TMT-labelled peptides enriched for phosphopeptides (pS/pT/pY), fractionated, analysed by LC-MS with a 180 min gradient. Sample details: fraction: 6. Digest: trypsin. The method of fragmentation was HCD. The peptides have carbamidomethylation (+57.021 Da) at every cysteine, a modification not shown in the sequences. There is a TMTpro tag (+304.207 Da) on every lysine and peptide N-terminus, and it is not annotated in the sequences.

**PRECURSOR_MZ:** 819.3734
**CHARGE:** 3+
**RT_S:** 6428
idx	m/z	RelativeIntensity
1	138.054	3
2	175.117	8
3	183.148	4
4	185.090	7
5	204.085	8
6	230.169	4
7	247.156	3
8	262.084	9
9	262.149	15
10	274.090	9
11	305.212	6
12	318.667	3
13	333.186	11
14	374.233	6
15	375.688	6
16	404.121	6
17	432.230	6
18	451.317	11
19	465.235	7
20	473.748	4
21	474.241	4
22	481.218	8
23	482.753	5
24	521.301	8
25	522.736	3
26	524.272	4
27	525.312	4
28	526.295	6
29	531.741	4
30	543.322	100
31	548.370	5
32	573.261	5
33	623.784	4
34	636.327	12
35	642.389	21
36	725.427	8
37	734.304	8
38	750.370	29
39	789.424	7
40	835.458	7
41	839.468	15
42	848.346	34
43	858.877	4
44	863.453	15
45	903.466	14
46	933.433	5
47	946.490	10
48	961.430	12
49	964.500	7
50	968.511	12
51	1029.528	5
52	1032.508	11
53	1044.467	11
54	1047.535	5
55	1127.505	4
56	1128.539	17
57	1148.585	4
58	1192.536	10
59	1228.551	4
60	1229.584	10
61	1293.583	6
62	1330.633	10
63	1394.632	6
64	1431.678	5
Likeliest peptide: S(ph)FDNLTTTCENM(ox)VPLASR, 99%
Elemental formula: C93[13C]7H164N25[15N]2O38PS2
Error: -4.1 ppm
Share of listed intensity explained: 74%
Neutral mass: 2455.098 Da
Residues whose order the peaks leave open: S1-D3, P14-L15
Interpreted peaks: 175.117 = y1+, 262.149 = y2+, 333.186 = y3+, 543.322 = y5+, 642.389 = y6+, 789.424 = y7+, 903.466 = y8+, 1032.508 = y9+, 1192.536 = y10+, 1293.583 = y11+, 1394.632 = y12+, 734.304 = b3+, 848.346 = b4+, 961.430 = b5+, 525.312 = y5-H2O+, 526.295 = y5-NH3+, 725.427 = y7-CH4SO+, 839.468 = y8-CH4SO+, 968.511 = y9-CH4SO+, 1128.539 = y10-CH4SO+, 1229.584 = y11-CH4SO+, 1330.633 = y12-CH4SO+, 1431.678 = y13-CH4SO+, 521.301 = b2-H3PO4+, 636.327 = b3-H3PO4+, 750.370 = b4-H3PO4+, 863.453 = b5-H3PO4+, 964.500 = b6-H3PO4+, 1044.467 = b6-H2O+, 933.433 = a5+, 1228.551 = parent++, 262.084 = TC internal, 404.121 = CEN internal, 305.212 = tag ion